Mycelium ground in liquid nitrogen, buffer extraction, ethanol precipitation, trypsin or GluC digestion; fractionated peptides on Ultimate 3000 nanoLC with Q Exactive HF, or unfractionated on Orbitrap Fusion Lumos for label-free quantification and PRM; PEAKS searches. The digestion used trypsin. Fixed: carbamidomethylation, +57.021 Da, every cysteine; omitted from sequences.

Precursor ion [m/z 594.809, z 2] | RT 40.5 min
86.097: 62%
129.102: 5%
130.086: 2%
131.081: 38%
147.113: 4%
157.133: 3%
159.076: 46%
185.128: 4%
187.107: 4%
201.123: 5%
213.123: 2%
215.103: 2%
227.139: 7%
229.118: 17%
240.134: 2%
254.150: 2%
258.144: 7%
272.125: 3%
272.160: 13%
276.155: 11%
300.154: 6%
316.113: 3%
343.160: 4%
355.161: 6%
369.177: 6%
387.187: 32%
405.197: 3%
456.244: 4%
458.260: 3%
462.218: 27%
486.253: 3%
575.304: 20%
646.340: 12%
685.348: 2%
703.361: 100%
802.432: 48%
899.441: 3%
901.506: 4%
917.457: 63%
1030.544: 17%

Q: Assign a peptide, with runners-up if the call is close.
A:
  SALDVGALGEEK (very high, 99%)

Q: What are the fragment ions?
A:
mz,ion
703.36,y7
917.46,y9
86.10,immonium L/I
802.43,y8
159.08,b2
131.08,a2
387.19,b4
462.22,y4
575.30,y5
1030.54,y10
229.12,internal LD
272.16,b3
646.34,y6
276.16,y2
258.14,y2-H2O
300.15,internal ALD
369.18,b4-H2O
201.12,internal LD-CO
129.10,y1-H2O
147.11,y1
343.16,internal DVGA
187.11,internal DV-CO
185.13,internal AL
458.26,a5
157.13,internal AL-CO
899.44,y9-H2O
486.25,b5
405.20,y3
316.11,internal GEE
272.13,internal DVG
254.15,b3-H2O
215.10,internal DV
685.35,y7-H2O
130.09,y1-NH3